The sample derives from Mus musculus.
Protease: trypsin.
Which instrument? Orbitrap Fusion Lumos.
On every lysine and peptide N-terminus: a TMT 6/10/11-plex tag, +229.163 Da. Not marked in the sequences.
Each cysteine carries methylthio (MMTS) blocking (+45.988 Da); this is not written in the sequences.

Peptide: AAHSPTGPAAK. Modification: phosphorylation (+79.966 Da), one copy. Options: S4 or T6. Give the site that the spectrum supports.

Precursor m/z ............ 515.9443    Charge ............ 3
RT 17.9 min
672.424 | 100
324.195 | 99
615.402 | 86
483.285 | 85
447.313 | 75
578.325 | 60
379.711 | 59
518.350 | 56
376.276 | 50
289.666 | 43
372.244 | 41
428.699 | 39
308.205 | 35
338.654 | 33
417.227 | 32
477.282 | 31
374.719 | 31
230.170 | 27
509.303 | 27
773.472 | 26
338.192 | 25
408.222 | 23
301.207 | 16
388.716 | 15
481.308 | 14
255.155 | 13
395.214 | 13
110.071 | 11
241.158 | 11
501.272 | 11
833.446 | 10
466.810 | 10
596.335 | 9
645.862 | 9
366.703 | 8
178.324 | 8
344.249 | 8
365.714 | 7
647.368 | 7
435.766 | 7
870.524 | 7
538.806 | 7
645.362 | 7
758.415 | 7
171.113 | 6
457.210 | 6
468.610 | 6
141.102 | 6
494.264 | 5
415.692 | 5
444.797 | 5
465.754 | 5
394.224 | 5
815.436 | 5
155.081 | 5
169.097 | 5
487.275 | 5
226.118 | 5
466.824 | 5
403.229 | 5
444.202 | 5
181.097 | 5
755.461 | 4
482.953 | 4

The site is S4, and the peptide is written AAHS[Phospho]PTGPAAK. The ions b4(2+) at 338.654, y7(2+) at 435.766 and y6 at 773.472 fit S4 and not T6.

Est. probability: 99%
Peak assignments: H immonium at 110.071, int. PA-28 at 141.102, int. GP at 155.081, int. PA at 169.097, int. GPA at 226.118, cleaved tag at 230.170, b3(2+) at 255.155, b4-98(2+) at 289.666, b1 at 301.207, y4(2+) at 308.205, b5-98(2+) at 338.192, b4(2+) at 338.654, a2 at 344.249, b2 at 372.244, y1 at 376.276, b6-98(2+) at 388.716, b7-98(2+) at 417.227, b6-18(2+) at 428.699, y7(2+) at 435.766, y2 at 447.313, b7-18(2+) at 457.210, b8-98(2+) at 465.754, a3 at 481.308, p-98(3+) at 483.285, b9-98(2+) at 501.272, b3 at 509.303, y3 at 518.350, y9-98(2+) at 538.806, b4-98 at 578.325, y4 at 615.402, y5 at 672.424, y6-18 at 755.461, y6 at 773.472, b7-98 at 833.446, y7 at 870.524